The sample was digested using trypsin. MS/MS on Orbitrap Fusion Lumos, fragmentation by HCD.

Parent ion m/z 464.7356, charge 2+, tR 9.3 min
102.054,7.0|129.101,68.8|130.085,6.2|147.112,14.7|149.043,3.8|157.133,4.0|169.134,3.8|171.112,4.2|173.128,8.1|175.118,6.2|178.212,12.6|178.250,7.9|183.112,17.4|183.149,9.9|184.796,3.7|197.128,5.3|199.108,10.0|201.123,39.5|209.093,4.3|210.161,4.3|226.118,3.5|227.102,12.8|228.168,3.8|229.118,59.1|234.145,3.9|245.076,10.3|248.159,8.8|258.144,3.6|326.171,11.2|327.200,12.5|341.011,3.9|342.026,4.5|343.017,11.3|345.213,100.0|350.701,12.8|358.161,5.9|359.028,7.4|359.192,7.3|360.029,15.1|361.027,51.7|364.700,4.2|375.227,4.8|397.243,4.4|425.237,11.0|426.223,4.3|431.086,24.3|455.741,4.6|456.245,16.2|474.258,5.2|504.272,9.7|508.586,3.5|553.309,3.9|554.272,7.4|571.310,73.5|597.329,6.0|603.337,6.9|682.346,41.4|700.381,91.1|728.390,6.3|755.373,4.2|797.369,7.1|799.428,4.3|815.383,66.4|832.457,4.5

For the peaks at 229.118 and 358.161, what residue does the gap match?
The gap equals 129.043 and corresponds to glutamate (E), which has a residue mass of 129.043.

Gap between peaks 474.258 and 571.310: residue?
The residue mass of proline (P) is 97.053, which matches the gap of 97.052.

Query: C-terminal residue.
K, that is, lysine.

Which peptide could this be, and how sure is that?
LDEPEPTK
Probability: 0.99
Other contenders: none

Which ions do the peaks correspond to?
147.112 -> y(1), 248.159 -> y(2), 345.213 -> y(3), 474.258 -> y(4), 571.310 -> y(5), 815.383 -> y(7), 229.118 -> b(2), 358.161 -> b(3), 129.101 -> y(1)-H2O, 130.085 -> y(1)-NH3, 327.200 -> y(3)-H2O, 456.245 -> y(4)-H2O, 553.309 -> y(5)-H2O, 554.272 -> y(5)-NH3, 682.346 -> y(6)-H2O, 797.369 -> y(7)-H2O, 201.123 -> a(2), 171.112 -> internal-PT-CO, 199.108 -> internal-PT, 209.093 -> internal-EP-H2O, 227.102 -> internal-EP, 245.076 -> internal-DE, 102.054 -> imm E

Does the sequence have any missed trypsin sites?
There are none.

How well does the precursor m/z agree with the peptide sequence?
m/z (calc) = 464.7347; error = +1.9 ppm.

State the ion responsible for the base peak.
mz=345.213; ion=y(3); description=the last 3 residues (PTK), charge 1+